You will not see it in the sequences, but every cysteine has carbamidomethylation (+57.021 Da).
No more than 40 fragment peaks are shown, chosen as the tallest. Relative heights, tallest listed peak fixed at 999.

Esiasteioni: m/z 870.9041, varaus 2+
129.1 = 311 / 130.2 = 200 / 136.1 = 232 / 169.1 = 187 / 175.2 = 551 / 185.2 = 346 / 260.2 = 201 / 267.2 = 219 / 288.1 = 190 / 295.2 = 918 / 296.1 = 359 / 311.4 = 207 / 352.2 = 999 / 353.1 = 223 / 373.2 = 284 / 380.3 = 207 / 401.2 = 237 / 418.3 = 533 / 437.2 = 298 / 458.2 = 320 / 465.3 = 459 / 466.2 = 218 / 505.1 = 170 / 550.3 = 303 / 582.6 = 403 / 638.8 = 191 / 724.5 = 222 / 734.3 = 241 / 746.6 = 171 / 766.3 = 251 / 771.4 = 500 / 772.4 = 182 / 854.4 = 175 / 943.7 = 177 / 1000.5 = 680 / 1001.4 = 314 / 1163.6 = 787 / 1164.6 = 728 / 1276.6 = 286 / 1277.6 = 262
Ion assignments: y(1) +R = 175.2; y(4) +TAA = 418.3; y(7) +HTD = 771.4; y(10) +GGD = 1000.5; y(11) +Y = 1163.6; y(11)++ = 582.6; y(12) +I = 1276.6; y(12)++ = 638.8; b(2) +M[Oxidation]F = 295.2; b(3) +G = 352.2; b(4) +L = 465.3; y(4)-NH3 = 401.2; a(2) = 267.2; a(4) = 437.2; a(5) = 550.3; Imm-Y = 136.1; b(3) M+1 = 353.1; y(7) M+1 = 772.4; y(10) M+1 = 1001.4; y(11) M+1 = 1164.6; y(12) M+1 = 1277.6
Peptide call: M[Oxidation]FGLIYGGDHTDTAAR
Estimated confidence: high, 99%
Modifications: oxidation on M1; Share of listed intensity explained: 68%; Backbone bonds with an ion: 8 of 15; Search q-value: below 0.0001; From protein: PgPepO oligopeptidase Metallo peptidase MEROPS family M13 (MSMEI_0227, I7FCS2); Species: Mycolicibacterium smegmatis; Measured neutral mass: 1739.794 Da; Residues whose order the peaks leave open: M1-F2, G7-D9, H10-D12, T13-A15

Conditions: Material from Mycolicibacterium smegmatis was analysed. Sample conditions: material: whole cells; medium: Middlebrook 7H9; time: mid-exponential phase (OD600 0.8); genotype: wild type. Cleavage enzyme: trypsin. Spectra were acquired on Orbitrap Fusion. Expect fragment mass errors of up to 0.5 m/z.